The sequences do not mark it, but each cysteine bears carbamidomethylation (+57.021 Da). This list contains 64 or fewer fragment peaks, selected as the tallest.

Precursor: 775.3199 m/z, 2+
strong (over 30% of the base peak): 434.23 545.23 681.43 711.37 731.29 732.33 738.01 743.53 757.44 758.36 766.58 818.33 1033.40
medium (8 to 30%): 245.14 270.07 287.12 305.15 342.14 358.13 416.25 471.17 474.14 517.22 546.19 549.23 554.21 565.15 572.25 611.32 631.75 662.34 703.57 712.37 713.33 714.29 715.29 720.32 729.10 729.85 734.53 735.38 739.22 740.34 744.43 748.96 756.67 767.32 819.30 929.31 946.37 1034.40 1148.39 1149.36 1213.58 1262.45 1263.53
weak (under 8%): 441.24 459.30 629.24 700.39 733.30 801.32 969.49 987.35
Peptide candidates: {"TSVNDSQSWAHNM[Oxidation]G": "confident"}
Modified residues: oxidation on M13
Theoretical neutral mass: 1548.6263 Da
Precursor error: -0.7 ppm
Share of listed intensity explained: 40%
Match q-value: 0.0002
Cleavage: one end was not made by the enzyme
Matched peaks: b3-H2O (270.07); y4 (474.14); b5 (517.22); y5 (545.23); y5 13C (546.19); y11 2+ (631.75); y12 2+ (681.43); b7-H2O or y6-NH3 (714.29); y6 (731.29); b13 2+ (738.01); p-H2O 2+ (766.58); y7 (818.33); y8-NH3 (929.31); y8 (946.37); b9-H2O (987.35); y9 (1033.40); y9 13C (1034.40); y10 (1148.39); y10 13C (1149.36); b11 (1213.58); y11 (1262.45); y11 13C (1263.53)

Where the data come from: Fragmentation was carried out by CID, with Orbitrap Fusion ETD as the instrument. Fragment m/z values are accurate only to about 0.5. Material: synthetic peptides.